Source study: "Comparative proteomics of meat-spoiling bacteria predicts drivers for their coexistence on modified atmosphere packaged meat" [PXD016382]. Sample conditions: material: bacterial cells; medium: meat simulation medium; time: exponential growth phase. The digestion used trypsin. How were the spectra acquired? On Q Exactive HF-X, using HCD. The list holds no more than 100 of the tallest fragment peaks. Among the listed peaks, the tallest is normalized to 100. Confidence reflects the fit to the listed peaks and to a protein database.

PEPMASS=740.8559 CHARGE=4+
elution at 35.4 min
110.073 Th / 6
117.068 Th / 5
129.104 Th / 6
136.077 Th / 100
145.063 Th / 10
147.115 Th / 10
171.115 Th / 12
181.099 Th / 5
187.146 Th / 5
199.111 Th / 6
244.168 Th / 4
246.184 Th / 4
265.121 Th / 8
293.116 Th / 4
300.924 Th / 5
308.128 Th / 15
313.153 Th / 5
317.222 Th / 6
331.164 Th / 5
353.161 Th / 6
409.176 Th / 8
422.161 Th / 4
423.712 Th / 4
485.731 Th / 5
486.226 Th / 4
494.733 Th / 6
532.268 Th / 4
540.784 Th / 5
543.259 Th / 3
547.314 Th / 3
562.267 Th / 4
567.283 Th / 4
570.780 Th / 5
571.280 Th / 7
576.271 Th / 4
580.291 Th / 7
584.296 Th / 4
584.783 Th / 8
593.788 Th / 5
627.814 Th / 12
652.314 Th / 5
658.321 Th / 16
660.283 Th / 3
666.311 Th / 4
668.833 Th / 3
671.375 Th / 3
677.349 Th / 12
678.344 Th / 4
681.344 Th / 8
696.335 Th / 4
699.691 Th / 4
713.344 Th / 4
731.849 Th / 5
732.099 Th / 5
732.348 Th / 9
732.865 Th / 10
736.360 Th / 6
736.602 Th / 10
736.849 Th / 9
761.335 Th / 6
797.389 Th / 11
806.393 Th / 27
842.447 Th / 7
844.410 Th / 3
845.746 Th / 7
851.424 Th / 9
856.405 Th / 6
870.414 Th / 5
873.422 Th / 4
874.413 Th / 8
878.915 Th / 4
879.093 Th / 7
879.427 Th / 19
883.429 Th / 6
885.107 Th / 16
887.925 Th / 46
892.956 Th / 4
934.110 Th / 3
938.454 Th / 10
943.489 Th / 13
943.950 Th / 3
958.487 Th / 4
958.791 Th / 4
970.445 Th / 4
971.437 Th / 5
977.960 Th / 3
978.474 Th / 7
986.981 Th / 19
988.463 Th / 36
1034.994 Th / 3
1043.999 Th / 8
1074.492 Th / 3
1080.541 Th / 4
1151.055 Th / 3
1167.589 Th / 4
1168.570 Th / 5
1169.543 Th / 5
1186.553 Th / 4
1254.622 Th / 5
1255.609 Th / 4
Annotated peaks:
y1 +K 147.115
y2 +V 246.184
y3 +A 317.222
y5 +TE 547.314
y8 +TGH 842.447
y9 +T 943.489
y10^2 +H 540.784
y11 +S 1167.589
y11^2 584.296
y12 +S 1254.622
y12^2 627.814
y13^2 +V 677.349
y15^2 +EE 806.393
y16^2 +Y 887.925
y17^2 +T 938.454
y18^2 +P 986.981
y18^3 658.321
y19^2 +N 1043.999
y19^3 696.335
b2 +SG 145.063
b3 +Y 308.128
b4 +T 409.176
b7 +GGH 660.283
b8 +T 761.335
b9 +I 874.413
b10 +N 988.463
b10^2 494.733
b11^2 +P 543.259
b12 +T 1186.553
b12^2 593.788
y1-H2O 129.104
y10-NH3^2 532.268
y13-NH3^2 668.833
y14-H2O^2 732.865
y15-H2O^2 797.389
y16-H2O^2 878.915
y19-H2O^2 1034.994
b9-H2O 856.405
b10-H2O 970.445
b10-NH3 971.437
b10-H2O^2 485.731
b12-NH3 1169.543
b12-H2O^2 584.783
b13-H2O^2 666.311
a2 117.068
precursor-H2O^4 736.360
precursor-NH3^4 736.602
AV internal 171.115
PT-H2O internal 181.099
PT internal 199.111
YT internal 265.121
YE internal 293.116
NPT internal 313.153
TGGH internal 353.161
YEE internal 422.161
Imm-H 110.073
Imm-Y 136.077
precursor-NH3^4 M+1 736.849
Ranking:
- SGYTGGHTINPTYEEVSSHTTGHTEAVK (0.99)
PTMs: none | Molecular formula: C126H190N36O47 | Precursor mass error: +12.2 ppm | Backbone bonds with an ion: 20 of 27 | From protein: Peptide methionine sulfoxide reductase MsrA (msrA, A0ABP2B4Z8) | Location: 33-60 | Taxon: Leuconostoc gasicomitatum | Measured neutral mass: 2959.394 Da | Order not shown by the fragments: S1-G2, G5-H7, T21-H23, T24-E25